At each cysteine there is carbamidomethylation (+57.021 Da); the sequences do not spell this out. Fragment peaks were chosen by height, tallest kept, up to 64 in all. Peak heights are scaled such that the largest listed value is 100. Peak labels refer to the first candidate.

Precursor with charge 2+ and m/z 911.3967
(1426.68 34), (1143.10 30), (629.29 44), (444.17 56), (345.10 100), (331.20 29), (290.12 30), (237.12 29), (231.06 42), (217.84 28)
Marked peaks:
| m/z | ion |
|---|---|
| 345.10 | b3 |
| 444.17 | b4 |
| 629.29 | y5 |
| 231.06 | b2 |
| 331.20 | y3-64 |
Shortlist:
  DDNVLNTYEESFTM[+15.9949]K | probable
Modified residues: oxidation on M14
Bonds covered: 4 of 14
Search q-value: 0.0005

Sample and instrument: Recorded for this sample: organism: Plasmodium falciparum. The protease used was trypsin. Fragmentation: HCD.